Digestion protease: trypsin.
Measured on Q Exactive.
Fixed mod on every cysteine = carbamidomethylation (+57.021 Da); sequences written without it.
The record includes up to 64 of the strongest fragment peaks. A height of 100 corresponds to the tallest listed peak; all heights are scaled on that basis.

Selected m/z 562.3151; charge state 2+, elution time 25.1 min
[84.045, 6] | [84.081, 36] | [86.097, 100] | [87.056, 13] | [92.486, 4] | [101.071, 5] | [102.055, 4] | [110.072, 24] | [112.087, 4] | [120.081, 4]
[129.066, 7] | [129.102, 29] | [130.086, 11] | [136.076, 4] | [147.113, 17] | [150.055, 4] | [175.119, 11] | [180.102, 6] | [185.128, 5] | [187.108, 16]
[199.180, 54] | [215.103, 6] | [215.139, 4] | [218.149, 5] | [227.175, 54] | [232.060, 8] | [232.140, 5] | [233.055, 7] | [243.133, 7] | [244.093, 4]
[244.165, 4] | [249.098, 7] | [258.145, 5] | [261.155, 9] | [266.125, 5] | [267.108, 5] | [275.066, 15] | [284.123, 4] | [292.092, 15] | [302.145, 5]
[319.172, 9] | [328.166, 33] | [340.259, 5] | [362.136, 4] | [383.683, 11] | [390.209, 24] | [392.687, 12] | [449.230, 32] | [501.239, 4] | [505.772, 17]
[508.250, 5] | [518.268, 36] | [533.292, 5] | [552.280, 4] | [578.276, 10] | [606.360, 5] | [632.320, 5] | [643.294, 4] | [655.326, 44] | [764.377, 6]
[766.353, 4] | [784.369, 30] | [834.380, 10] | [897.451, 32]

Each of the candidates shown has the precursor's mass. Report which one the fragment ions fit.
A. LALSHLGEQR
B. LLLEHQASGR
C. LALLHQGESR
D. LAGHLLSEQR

B; LLLEHQASGR. b and y ions that find a matching peak: 3 for A, 15 for B, 3 for C and 3 for D.

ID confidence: 99%
Matched peaks: 84.045 = E-H2O immonium, 86.097 = L/I immonium, 101.071 = Q immonium, 102.055 = E immonium, 110.072 = H immonium, 112.087 = R-NH3 immonium, 175.119 = y1, 199.180 = a2, 215.139 = int LE-CO, 227.175 = b2, 232.140 = y2, 243.133 = int LE, 249.098 = int EH-H2O, 266.125 = int HQ, 267.108 = int EH, 302.145 = y3-NH3, 319.172 = y3, 328.166 = y6²⁺, 340.259 = b3, 383.683 = y7-H2O²⁺, 390.209 = y4, 392.687 = y7²⁺, 449.230 = y8²⁺, 501.239 = y5-NH3, 505.772 = y9²⁺, 508.250 = int LEHQ, 518.268 = y5, 606.360 = b5, 655.326 = y6, 766.353 = y7-H2O, 784.369 = y7, 897.451 = y8